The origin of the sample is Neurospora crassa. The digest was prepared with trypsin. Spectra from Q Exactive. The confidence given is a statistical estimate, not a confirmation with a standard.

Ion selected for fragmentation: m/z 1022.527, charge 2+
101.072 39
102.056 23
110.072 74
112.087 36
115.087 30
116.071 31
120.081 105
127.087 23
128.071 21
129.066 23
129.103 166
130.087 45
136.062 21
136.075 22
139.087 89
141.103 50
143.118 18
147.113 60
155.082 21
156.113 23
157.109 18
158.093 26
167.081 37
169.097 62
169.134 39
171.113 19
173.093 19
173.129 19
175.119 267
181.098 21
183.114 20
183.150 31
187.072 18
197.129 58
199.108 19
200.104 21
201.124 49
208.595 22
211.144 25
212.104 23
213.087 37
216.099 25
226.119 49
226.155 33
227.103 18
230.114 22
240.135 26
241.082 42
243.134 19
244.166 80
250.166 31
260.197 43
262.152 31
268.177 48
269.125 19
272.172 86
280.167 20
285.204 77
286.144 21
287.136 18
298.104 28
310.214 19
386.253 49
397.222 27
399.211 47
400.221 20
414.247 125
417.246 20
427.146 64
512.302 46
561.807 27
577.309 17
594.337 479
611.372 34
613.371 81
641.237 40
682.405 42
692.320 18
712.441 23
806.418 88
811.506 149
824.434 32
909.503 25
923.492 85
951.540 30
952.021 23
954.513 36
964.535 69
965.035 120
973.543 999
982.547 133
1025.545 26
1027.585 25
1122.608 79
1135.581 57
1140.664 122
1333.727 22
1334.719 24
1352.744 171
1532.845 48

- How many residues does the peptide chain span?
  It contains 17 residues.

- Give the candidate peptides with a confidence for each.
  {"KREPT(+79.97)PDLTDVVPVIER": 0.99}

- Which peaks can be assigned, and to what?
  175.119 y1+, 417.246 y3+, 613.371 y5+, 712.441 y6+, 811.506 y7+, 1027.585 y9+, 1140.664 y10+, 1352.744 y12+, 285.204 b2+, 414.247 b3+, 692.320 b5+, 157.109 y1-H2O+, 158.093 y1-NH3+, 287.136 y2-NH3+, 400.221 y3-NH3+, 909.503 y8-NH3+, 1532.845 y14-H3PO4+, 268.177 b2-NH3+, 397.222 b3-NH3+, 594.337 b5-H3PO4+, 806.418 b7-H3PO4+, 1135.581 b10-H3PO4+, 1333.727 b12-H3PO4+, 386.253 a3+, 973.543 parent-H3PO4++, 169.134 internal-VP-CO, 197.129 internal-VP, 199.108 internal-EP-CO, 213.087 internal-PD, 227.103 internal-EP, 243.134 internal-IE, 310.214 internal-PVI, 102.056 imm E, 112.087 imm R-NH3, 1334.719 b12-H3PO4+ iso1

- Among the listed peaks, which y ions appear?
  y1, y3, y5, y6, y7, y9, y10 and y12.

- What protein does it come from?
  Splicing factor U2AF subunit (NCU03039, Q7SDG9), residues 175 to 191.

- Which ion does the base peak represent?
  Ion: parent-H3PO4++. m/z: 973.543. Corresponds to the whole peptide after loss of phosphoric acid.